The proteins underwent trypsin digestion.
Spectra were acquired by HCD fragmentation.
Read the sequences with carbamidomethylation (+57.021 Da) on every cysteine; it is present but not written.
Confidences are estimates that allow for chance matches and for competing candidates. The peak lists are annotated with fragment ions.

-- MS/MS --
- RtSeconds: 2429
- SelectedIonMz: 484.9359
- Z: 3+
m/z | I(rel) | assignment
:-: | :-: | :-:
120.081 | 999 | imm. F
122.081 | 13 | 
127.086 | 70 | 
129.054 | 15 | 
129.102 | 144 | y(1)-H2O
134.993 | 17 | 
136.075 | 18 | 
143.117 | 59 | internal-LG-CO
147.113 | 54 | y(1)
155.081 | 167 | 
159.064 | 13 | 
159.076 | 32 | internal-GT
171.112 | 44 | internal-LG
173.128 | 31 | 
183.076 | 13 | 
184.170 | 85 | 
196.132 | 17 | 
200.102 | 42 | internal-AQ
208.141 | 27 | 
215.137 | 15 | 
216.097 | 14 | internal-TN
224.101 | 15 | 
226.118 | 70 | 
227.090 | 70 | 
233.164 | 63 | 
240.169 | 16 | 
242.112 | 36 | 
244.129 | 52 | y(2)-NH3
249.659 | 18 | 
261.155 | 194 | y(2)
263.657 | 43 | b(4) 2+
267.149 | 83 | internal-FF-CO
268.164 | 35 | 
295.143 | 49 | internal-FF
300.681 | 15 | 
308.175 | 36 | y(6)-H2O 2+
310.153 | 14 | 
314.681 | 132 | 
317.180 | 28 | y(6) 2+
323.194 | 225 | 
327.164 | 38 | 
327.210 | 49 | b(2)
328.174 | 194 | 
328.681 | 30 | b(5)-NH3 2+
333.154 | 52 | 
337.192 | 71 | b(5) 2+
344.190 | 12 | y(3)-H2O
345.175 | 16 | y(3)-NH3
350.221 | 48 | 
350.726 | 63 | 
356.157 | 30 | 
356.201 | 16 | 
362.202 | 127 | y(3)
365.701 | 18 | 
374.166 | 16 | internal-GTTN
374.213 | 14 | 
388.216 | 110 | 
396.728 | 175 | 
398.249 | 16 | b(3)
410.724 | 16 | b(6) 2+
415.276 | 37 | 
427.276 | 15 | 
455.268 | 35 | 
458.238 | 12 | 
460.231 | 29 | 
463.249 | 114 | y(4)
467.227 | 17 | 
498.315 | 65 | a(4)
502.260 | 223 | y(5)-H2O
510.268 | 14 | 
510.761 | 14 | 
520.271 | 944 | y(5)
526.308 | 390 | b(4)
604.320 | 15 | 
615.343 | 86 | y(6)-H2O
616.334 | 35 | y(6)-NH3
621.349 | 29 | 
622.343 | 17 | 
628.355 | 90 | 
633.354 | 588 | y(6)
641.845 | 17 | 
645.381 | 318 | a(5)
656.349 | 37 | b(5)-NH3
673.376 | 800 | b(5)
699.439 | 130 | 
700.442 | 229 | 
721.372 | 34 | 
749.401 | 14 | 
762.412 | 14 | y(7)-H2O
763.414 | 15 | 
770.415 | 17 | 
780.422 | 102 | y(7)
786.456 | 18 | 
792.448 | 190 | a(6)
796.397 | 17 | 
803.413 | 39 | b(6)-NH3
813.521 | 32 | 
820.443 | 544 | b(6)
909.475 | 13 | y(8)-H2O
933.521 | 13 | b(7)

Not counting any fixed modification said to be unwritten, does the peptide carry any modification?
Affirmative: acetylation on the N-terminus.

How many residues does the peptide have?
Residues: 12.

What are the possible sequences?
[+42.0106]-RKAQFFLGTTNK
Est. probability: 0.98

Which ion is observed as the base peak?
The peak at m/z 120.081 comes from imm. F, that is, the immonium ion of phenylalanine.

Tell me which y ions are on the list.
y1, y2, y3, y4, y5, y6 and y7.

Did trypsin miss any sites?
Missed cleavages: 2; C-terminal to R1 and K2.